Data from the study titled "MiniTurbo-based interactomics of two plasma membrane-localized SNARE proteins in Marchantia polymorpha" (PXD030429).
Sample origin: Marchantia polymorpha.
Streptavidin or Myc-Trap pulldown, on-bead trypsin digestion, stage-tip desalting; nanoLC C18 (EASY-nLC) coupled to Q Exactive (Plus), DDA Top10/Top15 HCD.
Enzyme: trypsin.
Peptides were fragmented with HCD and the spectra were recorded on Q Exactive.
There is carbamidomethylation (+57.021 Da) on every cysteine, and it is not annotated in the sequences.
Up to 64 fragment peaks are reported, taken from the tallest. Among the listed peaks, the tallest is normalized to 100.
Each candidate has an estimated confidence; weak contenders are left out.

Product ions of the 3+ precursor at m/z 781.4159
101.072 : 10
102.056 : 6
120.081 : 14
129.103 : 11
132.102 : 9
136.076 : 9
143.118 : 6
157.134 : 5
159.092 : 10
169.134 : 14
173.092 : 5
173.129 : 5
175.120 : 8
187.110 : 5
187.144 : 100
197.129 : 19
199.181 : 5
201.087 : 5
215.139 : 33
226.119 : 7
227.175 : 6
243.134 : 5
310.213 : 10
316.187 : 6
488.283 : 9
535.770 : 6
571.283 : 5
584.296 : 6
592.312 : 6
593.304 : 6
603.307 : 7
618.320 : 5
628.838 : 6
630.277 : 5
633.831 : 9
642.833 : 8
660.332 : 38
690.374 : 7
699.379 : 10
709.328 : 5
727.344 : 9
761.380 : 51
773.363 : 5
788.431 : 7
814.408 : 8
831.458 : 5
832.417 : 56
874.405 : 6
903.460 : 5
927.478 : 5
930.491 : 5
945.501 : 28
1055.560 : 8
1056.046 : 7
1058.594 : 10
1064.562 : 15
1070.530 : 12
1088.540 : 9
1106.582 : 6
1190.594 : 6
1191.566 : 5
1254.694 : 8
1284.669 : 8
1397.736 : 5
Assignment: TITGFQTHTTPVLLATGDRAEL
Reliability: 99%
Mods: none
Theoretical neutral mass: 2341.2278 Da
Explained intensity: 76%
Bond coverage: 12 of 21
Cleavage: one end was not made by the enzyme
Fragment ions: 101.07 = imm(Q) | 102.06 = imm(E) | 120.08 = imm(F) | 132.10 = y1+ | 173.09 = internal-AT | 187.14 = a2+ | 197.13 = b2-H2O+ | 199.18 = internal-LL-CO | 201.09 = internal-AE | 215.14 = b2+ | 227.18 = internal-LL | 243.13 = y2-H2O+ | 310.21 = internal-PVL | 316.19 = b3+ | 488.28 = y4+ | 535.77 = b10-H2O++ | 584.30 = b11-H2O++ | 593.30 = b11++ | 603.31 = y5+ | 633.83 = b12-H2O++ | 642.83 = b12++ | 660.33 = y6+ | 690.37 = b13-H2O++ | 699.38 = b13++ | 761.38 = y7+ | 788.43 = y15-H2O++ | 814.41 = y8-H2O+ | 832.42 = y8+ | 945.50 = y9+ | 1055.56 = y20-H2O++ | 1056.05 = y20-NH3++ | 1058.59 = y10+ | 1064.56 = y20++ | 1070.53 = b10-H2O+ | 1088.54 = b10+ | 1284.67 = b12+ | 1397.74 = b13+